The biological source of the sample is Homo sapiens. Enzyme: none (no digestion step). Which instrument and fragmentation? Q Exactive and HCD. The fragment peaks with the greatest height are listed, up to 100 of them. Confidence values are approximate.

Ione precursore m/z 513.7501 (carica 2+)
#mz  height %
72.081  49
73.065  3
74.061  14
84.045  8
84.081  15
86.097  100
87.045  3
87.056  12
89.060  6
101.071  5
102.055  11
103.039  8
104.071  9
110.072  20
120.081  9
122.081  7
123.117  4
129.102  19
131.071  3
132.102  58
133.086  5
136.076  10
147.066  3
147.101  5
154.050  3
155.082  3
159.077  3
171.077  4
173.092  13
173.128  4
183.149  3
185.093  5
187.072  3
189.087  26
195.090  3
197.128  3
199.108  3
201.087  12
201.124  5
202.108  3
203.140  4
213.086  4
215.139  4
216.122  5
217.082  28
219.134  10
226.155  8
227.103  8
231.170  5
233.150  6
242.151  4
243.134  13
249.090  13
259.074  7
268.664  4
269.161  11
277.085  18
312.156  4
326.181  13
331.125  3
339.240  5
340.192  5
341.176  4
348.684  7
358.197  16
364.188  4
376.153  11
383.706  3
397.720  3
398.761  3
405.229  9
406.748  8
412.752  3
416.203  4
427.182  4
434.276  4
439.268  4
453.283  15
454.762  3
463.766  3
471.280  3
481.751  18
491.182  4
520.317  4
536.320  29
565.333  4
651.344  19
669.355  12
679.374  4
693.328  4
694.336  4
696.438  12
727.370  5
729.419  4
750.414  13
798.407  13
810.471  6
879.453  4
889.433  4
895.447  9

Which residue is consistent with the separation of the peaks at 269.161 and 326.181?
The distance between the peaks is 57.020, which fits the residue mass of glycine (G), 57.021.

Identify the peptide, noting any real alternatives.
M(+15.99)EVDPIGHL
Assignment confidence: 99%

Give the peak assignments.
72.08 = immonium V; 84.05 = immonium E-H2O; 86.10 = immonium L/I; 102.06 = immonium E; 110.07 = immonium H; 132.10 = y1; 213.09 = b2-CH4SO; 249.09 = a2; 259.07 = b2-H2O; 268.66 = y5++; 269.16 = y2; 277.09 = b2; 312.16 = b3-CH4SO; 326.18 = y3; 376.15 = b3; 427.18 = b4-CH4SO; 439.27 = y4; 481.75 = precursor-CH4SO++; 491.18 = b4; 536.32 = y5; 651.34 = y6; 694.34 = b7-CH4SO; 750.41 = y7; 879.45 = y8

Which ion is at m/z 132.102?
The peak at m/z 132.102 is y1: the last residue (L), charge 1+.

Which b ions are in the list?
b2, b3 and b4.